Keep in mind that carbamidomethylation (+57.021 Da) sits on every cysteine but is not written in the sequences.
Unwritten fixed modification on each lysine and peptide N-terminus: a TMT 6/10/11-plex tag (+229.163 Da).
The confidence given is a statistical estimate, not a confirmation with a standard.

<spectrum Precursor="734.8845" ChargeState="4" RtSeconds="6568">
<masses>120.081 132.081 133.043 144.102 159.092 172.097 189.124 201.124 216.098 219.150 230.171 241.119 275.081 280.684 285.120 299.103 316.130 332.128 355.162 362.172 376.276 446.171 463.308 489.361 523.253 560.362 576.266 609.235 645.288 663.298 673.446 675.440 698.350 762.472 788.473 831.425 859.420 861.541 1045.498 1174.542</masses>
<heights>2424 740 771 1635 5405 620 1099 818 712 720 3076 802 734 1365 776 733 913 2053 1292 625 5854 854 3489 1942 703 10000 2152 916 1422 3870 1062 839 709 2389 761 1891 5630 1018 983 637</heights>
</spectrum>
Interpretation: CGESPVWEEASQSLLFVDIPSK
Certainty: fairly confident
Mods: only the fixed ones; Elemental formula: C126[13C]8H208N28[15N]2O41S; Calculated monoisotopic mass: 2935.5043 Da; Mass error: +1.6 ppm; Share of listed intensity explained: 72%; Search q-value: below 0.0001; Source protein: Regucalcin (Rgn, Q64374); Species: Mus musculus; Precursor neutral mass: 2935.509 Da
Fragment assignments: 560.362 (y3+); 376.276 (y1+); 859.420 (b6+); 159.092 (immonium W); 663.298 (b4+); 463.308 (y2+); 230.171 (intact tag); 120.081 (immonium F); 576.266 (b3+); 831.425 (a6+); 645.288 (b4-H2O+); 280.684 (y3++); 673.446 (y4+); 1045.498 (b7+); 316.130 (int WE); 201.124 (int SL); 133.043 (immonium C(cam)); 788.473 (y5+); 216.098 (int SQ); 1174.542 (b8+); 362.172 (int FVD)

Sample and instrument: The sample was taken from Mus musculus. Sample details: material: liver. The proteins underwent trypsin digestion. Mass spectrometer used: Q Exactive HF.